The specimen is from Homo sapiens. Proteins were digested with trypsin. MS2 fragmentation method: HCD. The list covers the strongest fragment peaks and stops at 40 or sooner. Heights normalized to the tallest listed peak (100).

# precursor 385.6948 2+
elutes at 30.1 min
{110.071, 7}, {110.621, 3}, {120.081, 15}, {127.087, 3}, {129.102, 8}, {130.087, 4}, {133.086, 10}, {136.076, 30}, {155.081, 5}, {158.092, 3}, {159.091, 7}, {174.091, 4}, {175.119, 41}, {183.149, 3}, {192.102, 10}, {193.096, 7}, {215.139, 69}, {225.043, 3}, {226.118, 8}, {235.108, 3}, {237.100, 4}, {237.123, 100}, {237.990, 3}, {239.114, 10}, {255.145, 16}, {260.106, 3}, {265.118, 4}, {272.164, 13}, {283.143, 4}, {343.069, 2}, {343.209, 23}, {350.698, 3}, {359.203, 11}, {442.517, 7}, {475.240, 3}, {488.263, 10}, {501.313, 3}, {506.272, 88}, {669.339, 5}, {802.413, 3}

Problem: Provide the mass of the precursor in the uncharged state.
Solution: Result 769.375 Da; calc: (m/z − 1.00728) × 2.

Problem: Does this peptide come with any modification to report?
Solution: The answer is no.

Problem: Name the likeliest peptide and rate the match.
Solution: TYFSPR [probable, 90%]

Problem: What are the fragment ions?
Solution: y1+ = 175.119, y3+ = 359.203, y4+ = 506.272, y5+ = 669.339, b2+ = 265.118, y1-NH3+ = 158.092, y2-NH3+ = 255.145, y4-H2O+ = 488.263, a2+ = 237.123, int. FS = 235.108, imm. F = 120.081, imm. Y = 136.076

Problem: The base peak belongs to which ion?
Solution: The peak at m/z 237.123 comes from a2+, that is, the first 2 residues (TY), charge 1+, minus CO.

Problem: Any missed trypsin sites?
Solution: No site was missed.